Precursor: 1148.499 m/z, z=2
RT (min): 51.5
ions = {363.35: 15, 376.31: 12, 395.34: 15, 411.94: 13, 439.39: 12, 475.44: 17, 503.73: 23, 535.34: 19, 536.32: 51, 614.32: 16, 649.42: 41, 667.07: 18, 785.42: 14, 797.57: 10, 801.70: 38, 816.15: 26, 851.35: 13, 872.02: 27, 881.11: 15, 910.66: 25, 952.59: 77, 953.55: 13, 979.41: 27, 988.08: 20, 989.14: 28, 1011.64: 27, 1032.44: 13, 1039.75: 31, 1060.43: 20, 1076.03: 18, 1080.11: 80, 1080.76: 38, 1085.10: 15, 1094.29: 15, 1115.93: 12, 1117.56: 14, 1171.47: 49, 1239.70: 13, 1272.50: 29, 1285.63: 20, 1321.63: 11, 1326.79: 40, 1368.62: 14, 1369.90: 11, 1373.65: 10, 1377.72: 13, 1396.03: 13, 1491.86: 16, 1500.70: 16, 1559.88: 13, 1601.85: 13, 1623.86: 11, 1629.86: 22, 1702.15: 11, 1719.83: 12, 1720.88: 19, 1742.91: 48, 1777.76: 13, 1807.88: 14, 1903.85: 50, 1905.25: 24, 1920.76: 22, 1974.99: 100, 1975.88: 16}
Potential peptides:
1. HPSAPSC(+57.02)WTTC(+57.02)TNFLC(+57.02)TQK | 99%
Formula: C97H146N28O31S3
Monoisotopic mass: 2294.9871 Da
Matched intensity: 51%
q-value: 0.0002
Protein: Proteolipid protein 2 (A0A8D1NYW4)
Position in protein: 6-24
Protein's organism: Sus scrofa
Measured neutral mass: 2294.983 Da
Residues the ladder does not order: P2-S3, P5-S6, T17-K19
Assigned peaks:
376.31 → y3
536.32 → y4
649.42 → y5
881.11 → b15 2+
910.66 → y7
952.59 → y15 2+
988.08 → y16 2+
1011.64 → y8
1080.11 → y18 2+
1171.47 → y9
1272.50 → y10
1285.63 → b11
1368.62 → b12-H2O
1373.65 → y11
1500.70 → b13
1559.88 → y12
1629.86 → b14-H2O
1719.83 → y13
1742.91 → b15-H2O
1903.85 → y15
1920.76 → b16
1974.99 → y16
1975.88 → y16 M+1

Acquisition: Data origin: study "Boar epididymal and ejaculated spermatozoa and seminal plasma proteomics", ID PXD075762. Derived from Sus scrofa domesticus. Experimental condition: strain: Pietrain; material: epididymal spermatozoa; health: mature fertile; fraction: gel band 18; extract: SDS extraction, SDS-PAGE in-gel tryptic digest. The sample was digested using trypsin. The spectra come from LTQ Orbitrap Velos, and fragmentation was by CID. Fragment tolerance: 0.5 m/z.